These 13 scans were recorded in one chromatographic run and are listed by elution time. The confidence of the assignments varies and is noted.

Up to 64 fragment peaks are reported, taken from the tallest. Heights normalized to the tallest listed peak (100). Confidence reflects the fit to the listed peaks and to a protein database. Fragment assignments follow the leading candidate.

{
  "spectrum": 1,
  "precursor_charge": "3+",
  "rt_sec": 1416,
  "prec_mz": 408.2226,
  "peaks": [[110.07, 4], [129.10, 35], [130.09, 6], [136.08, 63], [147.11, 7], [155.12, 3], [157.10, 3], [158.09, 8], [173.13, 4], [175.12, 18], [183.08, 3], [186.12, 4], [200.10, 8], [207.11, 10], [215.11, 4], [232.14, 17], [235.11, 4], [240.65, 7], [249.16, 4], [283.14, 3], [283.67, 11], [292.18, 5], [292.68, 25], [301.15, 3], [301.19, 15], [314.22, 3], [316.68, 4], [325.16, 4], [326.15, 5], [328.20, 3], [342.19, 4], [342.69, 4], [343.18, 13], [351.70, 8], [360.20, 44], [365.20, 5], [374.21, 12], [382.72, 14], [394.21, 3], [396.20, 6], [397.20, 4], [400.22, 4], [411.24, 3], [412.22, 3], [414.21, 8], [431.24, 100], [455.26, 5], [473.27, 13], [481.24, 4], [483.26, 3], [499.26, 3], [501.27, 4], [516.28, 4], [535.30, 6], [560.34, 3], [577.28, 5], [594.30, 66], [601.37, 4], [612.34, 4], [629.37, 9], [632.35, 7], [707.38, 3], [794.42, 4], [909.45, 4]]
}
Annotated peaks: y1 +R 175.12; y2 +G 232.14; y3 +Q 360.20; y4 +A 431.24; y5 +Y 594.30; y6 +L 707.38; y7 +S 794.42; y8 +D 909.45; b2 +KG 186.12; b3 +K 314.22; b5 +DS 516.28; b6 +L 629.37; y1-NH3 158.09; y2-NH3 215.11; y3-H2O 342.19; y3-NH3 343.18; y4-NH3 414.21; y5-NH3 577.28; b4-H2O 411.24; b4-NH3 412.22; b5-NH3 499.26; b6-NH3 612.34; a6 601.37; int AQ 200.10; int YA-CO 207.11; int YA 235.11; int GKD 301.15; Y immonium 136.08
What it could be:
1. KGKDSLYAQGR	firm, 99%
Chemical formula: C52H87N17O17
Source protein: Ribosomal protein eL42-like (RPL36AL, Q969Q0)
Protein positions: 28-38
Order not shown by the fragments: K1-G2

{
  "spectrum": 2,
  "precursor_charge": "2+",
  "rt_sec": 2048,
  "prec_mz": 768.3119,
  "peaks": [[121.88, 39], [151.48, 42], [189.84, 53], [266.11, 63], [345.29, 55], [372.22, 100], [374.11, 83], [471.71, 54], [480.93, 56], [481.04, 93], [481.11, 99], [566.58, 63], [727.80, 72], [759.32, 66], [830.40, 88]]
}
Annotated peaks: y3 +PQK 372.22; y7 830.40; y8-NH3^2 471.71; b3-NH3 374.11; prec-H2O^2 759.32
What it could be:
1. QDM[+15.9949]GEEAEEEPQK	tentative, 60%

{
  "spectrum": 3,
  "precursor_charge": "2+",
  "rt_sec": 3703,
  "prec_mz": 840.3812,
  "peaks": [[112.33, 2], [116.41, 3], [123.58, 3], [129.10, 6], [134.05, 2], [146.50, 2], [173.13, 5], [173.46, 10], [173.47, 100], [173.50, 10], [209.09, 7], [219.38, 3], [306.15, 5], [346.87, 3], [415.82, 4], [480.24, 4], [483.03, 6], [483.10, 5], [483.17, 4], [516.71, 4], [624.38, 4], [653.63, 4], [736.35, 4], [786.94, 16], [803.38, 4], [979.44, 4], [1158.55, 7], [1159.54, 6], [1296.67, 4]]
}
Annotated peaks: y6 803.38; y10 1158.55; y13^2 +PSE 736.35; b2 +[-17.0265]-QP 209.09; b3 +P 306.15; y1-H2O 129.10
What it could be:
1. [-17.0265]-QPPSEGPSNYDSYKK	good, 90%
Chemical formula: C74H106N18O27
Source protein: Partitioning defective 3 homolog (PARD3, Q8TEW0)
Protein positions: 1301-1315
Order not shown by the fragments: Q1-P2, S4-E5, G6-N9, Y10-K15

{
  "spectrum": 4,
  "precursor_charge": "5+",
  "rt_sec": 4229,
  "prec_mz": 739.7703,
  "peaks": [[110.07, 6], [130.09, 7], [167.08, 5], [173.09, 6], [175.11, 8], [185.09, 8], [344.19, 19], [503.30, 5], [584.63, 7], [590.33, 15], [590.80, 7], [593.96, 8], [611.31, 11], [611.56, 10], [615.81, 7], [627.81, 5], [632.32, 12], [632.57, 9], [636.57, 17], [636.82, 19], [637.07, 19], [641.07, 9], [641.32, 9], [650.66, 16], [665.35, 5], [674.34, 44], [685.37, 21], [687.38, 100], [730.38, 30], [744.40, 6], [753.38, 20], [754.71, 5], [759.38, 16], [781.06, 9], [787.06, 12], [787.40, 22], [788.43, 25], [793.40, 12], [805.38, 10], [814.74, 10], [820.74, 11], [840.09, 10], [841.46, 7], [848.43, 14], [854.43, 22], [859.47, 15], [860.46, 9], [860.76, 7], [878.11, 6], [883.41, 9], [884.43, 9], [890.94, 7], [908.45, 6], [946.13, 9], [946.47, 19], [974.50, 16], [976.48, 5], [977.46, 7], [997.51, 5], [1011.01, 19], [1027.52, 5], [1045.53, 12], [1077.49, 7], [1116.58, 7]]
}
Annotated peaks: y5 503.30; y6 +S 590.33; y7 +P 687.38; y7^2 344.19; y8 +T 788.43; y9 +A 859.47; y10 +D 974.50; y11 +A 1045.53; y12 +A 1116.58; b6 685.37; b17^3 593.96; b19^3 +LG 650.66; b20^2 +A 1011.01; b20^3 674.34; b22^3 +PA 730.38; b23^3 +S 759.38; b29^3 946.13; y9-H2O 841.46; y11-H2O 1027.52; int PS-H2O 167.08; int TA 173.09; int PS 185.09; H immonium 110.07; b29^3 isotope 946.47
What it could be:
1. RNVLSDSRPAM[+15.9949]APGSSHLGAPASTTTAADATPSGSLAR	good, 90%
Chemical formula: C151H252N50O56S
Source protein: Coronin-1B (CORO1B, Q9BR76)
Protein positions: 409-446
Order not shown by the fragments: R1-D6, S7-H17, L18-G19, P21-A22, G34-R38

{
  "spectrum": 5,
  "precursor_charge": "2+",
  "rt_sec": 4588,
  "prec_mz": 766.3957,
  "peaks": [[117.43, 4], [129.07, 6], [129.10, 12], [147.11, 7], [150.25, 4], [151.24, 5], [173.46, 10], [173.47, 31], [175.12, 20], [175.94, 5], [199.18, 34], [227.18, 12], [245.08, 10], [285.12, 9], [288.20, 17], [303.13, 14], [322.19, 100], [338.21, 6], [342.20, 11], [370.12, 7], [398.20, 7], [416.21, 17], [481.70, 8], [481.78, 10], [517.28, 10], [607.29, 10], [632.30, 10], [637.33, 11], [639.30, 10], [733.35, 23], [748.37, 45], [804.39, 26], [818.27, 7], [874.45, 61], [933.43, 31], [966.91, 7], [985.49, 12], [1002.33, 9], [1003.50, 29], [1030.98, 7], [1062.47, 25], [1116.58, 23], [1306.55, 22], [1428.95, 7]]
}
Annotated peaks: y1 +K 147.11; y5 607.29; y8 +PAV 874.45; y9 +E 1003.50; y10 +L 1116.58; b3 +SSQ 303.13; b4 +L 416.21; y1-H2O 129.10; y9-H2O 985.49; b3-H2O 285.12; b4-H2O 398.20
What it could be:
1. SSQLLEPAVEETTK	good, 90%
Chemical formula: C65H110N16O26
Source protein: Protein ELYS (AHCTF1, Q8WYP5)
Protein positions: 1846-1859
Order not shown by the fragments: S1-Q3, P7-V9, E10-T13
Likely co-fragmented peptide: LLDEEEATDNDLR [z=2] - y1 175.12; b2 227.18; y2 288.20; b3 342.20; y4 517.28; y5 632.30; y6 733.35; y7 804.39; y8 933.43; y9 1062.47; y11 1306.55

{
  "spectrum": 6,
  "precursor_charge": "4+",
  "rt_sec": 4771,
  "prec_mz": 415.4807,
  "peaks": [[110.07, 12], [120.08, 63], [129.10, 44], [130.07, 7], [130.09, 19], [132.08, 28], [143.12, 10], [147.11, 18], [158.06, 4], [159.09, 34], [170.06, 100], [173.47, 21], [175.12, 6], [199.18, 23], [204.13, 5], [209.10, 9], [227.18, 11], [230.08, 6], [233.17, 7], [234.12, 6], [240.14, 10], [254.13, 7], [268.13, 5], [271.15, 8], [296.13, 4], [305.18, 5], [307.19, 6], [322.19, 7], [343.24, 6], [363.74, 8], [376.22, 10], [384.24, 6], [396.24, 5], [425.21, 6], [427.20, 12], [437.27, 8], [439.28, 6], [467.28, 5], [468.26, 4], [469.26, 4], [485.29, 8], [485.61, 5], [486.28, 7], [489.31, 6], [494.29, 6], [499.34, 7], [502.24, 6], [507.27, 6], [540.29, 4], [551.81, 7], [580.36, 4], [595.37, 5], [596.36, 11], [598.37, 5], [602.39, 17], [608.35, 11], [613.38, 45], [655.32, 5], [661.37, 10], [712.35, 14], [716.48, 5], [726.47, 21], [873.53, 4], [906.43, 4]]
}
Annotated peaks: y1 +K 147.11; y3 +PV 343.24; y4 +R 499.34; y5 +N 613.38; y5^2 307.19; y6 +I 726.47; y6^2 363.74; y7 +F 873.53; y7^2 437.27; y8^2 +N 494.29; y9^2 +D 551.81; y10^2 +L 608.35; y1-H2O 129.10; y1-NH3 130.09; y5-NH3 596.36; b3-NH3 427.20; b4-NH3 540.29; b5-NH3 655.32; int INR 384.24; int NRPV 467.28; F immonium 120.08; W immonium 159.09
What it could be:
1. WEKLDNFINRPVK	firm, 99%
Chemical formula: C77H119N21O20
Source protein: Bifunctional ligase/repressor BirA (birA, P06709)
Protein positions: 265-277
Order not shown by the fragments: W1-K3, P11-V12

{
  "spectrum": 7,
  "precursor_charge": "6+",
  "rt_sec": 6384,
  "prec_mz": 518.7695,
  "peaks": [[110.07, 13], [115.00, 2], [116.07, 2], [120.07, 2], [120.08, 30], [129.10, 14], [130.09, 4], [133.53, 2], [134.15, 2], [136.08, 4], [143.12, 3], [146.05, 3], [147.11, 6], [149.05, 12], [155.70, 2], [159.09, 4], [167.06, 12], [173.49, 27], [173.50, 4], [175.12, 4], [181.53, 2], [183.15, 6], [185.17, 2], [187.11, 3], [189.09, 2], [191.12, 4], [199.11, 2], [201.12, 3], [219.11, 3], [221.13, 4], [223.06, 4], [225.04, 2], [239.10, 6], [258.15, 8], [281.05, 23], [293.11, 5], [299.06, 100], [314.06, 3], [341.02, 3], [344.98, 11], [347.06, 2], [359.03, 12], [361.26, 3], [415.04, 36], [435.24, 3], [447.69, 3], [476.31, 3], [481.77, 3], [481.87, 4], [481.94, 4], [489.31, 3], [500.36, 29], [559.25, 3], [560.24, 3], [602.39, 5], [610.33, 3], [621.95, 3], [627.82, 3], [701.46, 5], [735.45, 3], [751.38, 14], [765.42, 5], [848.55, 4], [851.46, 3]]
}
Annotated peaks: y1 +K 147.11; y5 489.31; y6 +I 602.39; y7 +V 701.46; y9^2 +IH 476.31; b2 +FA 219.11; y1-H2O 129.10; y1-NH3 130.09; a2 191.12; H immonium 110.07; F immonium 120.08; W immonium 159.09
What it could be:
1. FAVNHDEKLDLNDSKWEDIHVITGALK	tentative, 60%

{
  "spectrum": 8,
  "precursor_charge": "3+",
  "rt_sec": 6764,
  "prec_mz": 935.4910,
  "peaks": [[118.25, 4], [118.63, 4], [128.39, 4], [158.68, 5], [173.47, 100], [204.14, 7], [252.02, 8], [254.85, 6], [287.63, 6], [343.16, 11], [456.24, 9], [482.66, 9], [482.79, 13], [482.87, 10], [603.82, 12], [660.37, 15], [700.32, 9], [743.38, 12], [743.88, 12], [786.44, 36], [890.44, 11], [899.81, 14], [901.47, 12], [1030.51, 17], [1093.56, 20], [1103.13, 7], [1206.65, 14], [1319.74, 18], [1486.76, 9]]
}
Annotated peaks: y2 +GK 204.14; y8 786.44; y9 +D 901.47; y10 +E 1030.51; y15^2 743.38; b10 1093.56; b11 +I 1206.65; b11^2 603.82; b12 +L 1319.74; b12^2 660.37; b14-NH3 1486.76; int PSSA 343.16; y15^2 isotope 743.88
What it could be:
1. KKYDLESASAILPSSAIEDPDLGSLGK	good, 90%
Chemical formula: C123H202N30O44
Source protein: Rab11 family-interacting protein 5 (RAB11FIP5, Q9BXF6)
Protein positions: 201-227
Order not shown by the fragments: K1-A10, P13-I17, P20-L25, G26-K27

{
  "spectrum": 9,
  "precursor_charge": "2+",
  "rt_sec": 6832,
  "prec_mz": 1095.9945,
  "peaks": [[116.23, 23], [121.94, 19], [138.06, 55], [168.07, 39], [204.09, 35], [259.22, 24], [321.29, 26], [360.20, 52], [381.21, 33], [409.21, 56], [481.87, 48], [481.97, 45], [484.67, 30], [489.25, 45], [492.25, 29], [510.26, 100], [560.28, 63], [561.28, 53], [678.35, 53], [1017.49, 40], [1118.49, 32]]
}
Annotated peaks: y3 +GQR 360.20; y4 +E 489.25; y5 +A 560.28; y9 1017.49; b4 409.21; b5 +T 510.26; b5-H2O 492.25; b7-H2O 678.35; a4 381.21
What it could be:
1. [-17.0265]-QPTVTSVC[+58.0055]SETSQELAEGQR	good, 90%
Chemical formula: C88H143N25O38S
Source protein: PDZ and LIM domain protein 5 (PDLIM5, Q96HC4)
Protein positions: 206-225
Order not shown by the fragments: Q1-V4, S6-T11, S12-L15, G18-R20

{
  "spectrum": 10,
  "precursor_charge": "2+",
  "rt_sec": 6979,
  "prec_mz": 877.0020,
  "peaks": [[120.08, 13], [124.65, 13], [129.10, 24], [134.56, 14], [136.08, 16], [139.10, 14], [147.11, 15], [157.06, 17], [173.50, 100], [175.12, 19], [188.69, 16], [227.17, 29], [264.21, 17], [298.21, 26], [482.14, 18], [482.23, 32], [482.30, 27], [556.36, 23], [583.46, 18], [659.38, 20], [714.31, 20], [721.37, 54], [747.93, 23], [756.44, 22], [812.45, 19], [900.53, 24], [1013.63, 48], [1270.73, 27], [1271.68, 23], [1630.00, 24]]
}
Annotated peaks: y1 +R 175.12; y5 659.38; y7 +LQ 900.53; y8 +I 1013.63; y10 +QE 1270.73; y12^2 +QL 756.44; y12-NH3^2 747.93
What it could be:
1. IQQLQEILQDLQKR	good, 90%
Chemical formula: C76H133N23O24
Source protein: Ankycorbin (RAI14, Q9P0K7)
Protein positions: 431-444
Order not shown by the fragments: I1-Q2, Q3-L4, Q5-E6, L8-Q9, D10-K13

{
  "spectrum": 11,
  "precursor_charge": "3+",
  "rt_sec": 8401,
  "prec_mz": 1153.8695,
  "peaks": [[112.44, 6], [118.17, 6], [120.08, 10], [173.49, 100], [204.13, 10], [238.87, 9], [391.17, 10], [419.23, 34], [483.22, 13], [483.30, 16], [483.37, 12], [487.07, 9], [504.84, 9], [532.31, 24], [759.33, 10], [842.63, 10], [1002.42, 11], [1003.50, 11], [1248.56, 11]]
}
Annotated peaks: y2 +GK 204.13; y4 +SQ 419.23; y5 +L 532.31; y9 1003.50; b3 +FQD 391.17; b7-H2O 759.33; F immonium 120.08
What it could be:
1. FQDLSEGSSISQLSFAEDISADEDDQILSQGK	tentative, 60%

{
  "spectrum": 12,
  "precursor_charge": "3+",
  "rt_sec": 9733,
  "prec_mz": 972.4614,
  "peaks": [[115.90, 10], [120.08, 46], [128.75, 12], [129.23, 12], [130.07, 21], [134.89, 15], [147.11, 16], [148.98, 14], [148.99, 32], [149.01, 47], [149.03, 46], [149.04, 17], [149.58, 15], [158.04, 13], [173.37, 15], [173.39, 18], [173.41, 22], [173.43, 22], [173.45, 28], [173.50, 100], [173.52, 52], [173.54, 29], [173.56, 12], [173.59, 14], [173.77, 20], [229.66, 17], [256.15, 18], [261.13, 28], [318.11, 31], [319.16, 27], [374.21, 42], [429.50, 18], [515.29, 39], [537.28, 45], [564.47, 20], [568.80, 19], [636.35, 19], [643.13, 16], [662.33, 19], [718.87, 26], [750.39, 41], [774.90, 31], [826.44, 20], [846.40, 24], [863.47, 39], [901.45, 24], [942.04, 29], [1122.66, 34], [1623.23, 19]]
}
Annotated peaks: y4 537.28; y5 +V 636.35; y6 +N 750.39; b2 +M[+15.9949]L 261.13; b3 +I 374.21; b9 901.45; F immonium 120.08
What it could be:
1. M[+15.9949]LIVADGANPWSISSC[+58.0055]DAFLNVFQSR	good, 90%
Chemical formula: C128H195N33O41S2
Source protein: Disco-interacting protein 2 homolog A (DIP2A, Q14689)
Protein positions: 631-656
Order not shown by the fragments: M1-L2, V4-N9, P10-L20, F23-R26

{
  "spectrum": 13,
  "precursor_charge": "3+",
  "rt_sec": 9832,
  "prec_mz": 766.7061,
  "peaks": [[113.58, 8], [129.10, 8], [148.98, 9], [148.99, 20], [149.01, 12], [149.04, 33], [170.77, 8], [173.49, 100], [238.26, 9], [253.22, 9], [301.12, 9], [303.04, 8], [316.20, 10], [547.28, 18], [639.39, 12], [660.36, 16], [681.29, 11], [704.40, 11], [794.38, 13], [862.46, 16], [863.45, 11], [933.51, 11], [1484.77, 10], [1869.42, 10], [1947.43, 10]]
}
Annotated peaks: y5 547.28; y6 +I 660.36; y8 +TT 862.46; b6 681.29; b7 +L 794.38; y1-H2O 129.10
What it could be:
1. C[+58.0055]ATAYILLAEEEATTIAEAEK	good, 90%
Chemical formula: C99H160N22O38S
Source protein: Suppressor of tumorigenicity 7 protein (ST7, Q9NRC1)
Protein positions: 238-258
Order not shown by the fragments: C1-I6, L8-A13, A17-K21

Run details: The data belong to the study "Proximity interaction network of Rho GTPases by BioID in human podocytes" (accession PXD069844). The sample is from Homo sapiens. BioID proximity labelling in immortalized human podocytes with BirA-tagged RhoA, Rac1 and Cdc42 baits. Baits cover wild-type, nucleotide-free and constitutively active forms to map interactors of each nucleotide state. Recorded for this sample: material: immortalized podocytes, streptavidin pulldown; treatment: BioID bait Cdc42; genotype: wild type. Proteolytic enzyme: trypsin. The measurements were made on Orbitrap Fusion.